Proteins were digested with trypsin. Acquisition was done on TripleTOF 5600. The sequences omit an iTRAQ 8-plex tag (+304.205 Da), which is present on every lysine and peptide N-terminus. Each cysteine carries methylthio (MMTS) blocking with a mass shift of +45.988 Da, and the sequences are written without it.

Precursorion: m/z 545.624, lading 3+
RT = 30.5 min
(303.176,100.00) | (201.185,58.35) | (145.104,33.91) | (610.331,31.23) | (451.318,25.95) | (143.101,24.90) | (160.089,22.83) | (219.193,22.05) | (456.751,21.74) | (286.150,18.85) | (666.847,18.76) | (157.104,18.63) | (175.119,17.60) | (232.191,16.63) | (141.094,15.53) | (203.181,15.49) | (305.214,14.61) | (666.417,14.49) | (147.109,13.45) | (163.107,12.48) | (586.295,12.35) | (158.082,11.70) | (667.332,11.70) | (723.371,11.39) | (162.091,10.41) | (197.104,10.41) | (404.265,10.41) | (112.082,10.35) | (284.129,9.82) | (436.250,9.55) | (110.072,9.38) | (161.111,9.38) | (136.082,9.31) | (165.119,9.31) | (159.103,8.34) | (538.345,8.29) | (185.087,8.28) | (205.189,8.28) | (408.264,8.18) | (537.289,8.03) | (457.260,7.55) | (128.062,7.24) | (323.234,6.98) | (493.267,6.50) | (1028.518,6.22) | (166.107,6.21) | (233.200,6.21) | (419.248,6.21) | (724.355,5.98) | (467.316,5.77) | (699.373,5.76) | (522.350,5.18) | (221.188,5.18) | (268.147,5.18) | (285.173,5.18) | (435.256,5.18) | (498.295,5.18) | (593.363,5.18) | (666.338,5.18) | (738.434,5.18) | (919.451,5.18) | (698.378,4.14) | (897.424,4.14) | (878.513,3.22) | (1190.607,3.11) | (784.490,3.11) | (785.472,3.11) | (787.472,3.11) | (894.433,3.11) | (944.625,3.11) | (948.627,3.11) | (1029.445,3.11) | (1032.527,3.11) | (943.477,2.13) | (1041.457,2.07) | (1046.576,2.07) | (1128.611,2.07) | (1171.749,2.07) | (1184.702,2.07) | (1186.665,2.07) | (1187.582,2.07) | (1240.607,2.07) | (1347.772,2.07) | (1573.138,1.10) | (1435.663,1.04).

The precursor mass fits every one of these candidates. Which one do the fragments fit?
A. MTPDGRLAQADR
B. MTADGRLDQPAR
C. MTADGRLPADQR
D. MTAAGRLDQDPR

C, i.e. MTADGRLPADQR.

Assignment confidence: confident, 99%
Marked peaks: 303.176 (y2); 456.751 (y8(2+)); 286.150 (y2-NH3); 666.847 (b10(2+)); 175.119 (y1); 305.214 (cleaved tag); 586.295 (y5); 723.371 (b4); 436.250 (b1); 408.264 (a1); 699.373 (y6); 919.451 (b6-NH3); 1032.527 (b7-NH3); 1128.611 (b8-H2O)